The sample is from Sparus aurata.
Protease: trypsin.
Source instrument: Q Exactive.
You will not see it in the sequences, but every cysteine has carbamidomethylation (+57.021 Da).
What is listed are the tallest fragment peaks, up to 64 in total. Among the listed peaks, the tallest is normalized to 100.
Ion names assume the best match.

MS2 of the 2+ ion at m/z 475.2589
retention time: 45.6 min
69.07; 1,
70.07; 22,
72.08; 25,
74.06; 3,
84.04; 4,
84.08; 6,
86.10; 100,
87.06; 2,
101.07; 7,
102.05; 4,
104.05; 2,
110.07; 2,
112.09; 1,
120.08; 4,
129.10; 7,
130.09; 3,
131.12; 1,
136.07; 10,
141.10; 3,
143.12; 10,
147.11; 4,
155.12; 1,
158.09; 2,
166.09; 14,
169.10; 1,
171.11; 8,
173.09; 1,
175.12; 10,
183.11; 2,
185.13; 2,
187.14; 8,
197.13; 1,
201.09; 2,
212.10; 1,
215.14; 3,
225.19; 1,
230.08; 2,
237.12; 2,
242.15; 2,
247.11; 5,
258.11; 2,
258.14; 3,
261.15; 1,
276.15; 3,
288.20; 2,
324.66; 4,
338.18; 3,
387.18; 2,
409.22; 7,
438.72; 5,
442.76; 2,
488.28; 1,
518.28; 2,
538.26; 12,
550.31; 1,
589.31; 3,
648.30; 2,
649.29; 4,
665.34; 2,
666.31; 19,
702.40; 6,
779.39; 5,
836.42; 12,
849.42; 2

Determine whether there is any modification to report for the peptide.
Nope.

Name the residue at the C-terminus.
R = arginine.

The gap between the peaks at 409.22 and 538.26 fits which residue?
The spacing comes out at 129.04. That corresponds to glutamate (E), residue mass 129.04.

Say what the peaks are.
{"E-H2O immonium": 84.04, "L/I immonium": 86.10, "Q immonium": 101.07, "E immonium": 102.05, "R-NH3 immonium": 112.09, "Y immonium": 136.07, "a2": 143.12, "y1-NH3": 158.09, "b2": 171.11, "int(EA-CO)": 173.09, "y1": 175.12, "int(EA)": 201.09, "int(IQ)": 242.15, "int(QE)": 258.11, "y5-H2O++": 324.66, "y2": 338.18, "y3": 409.22, "y4": 538.26, "y5-H2O": 648.30, "y5-NH3": 649.29, "y5": 666.31, "y7": 836.42}

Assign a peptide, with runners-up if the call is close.
LGIQEAYR, probability 0.99

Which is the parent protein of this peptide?
Desmoplakin b (LOC115591463, A0A671W225), residues 4473 to 4480.

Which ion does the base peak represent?
The m/z 86.10 peak is L/I immonium, meaning the immonium ion of leucine or isoleucine.

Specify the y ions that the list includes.
y1, y2, y3, y4, y5 and y7.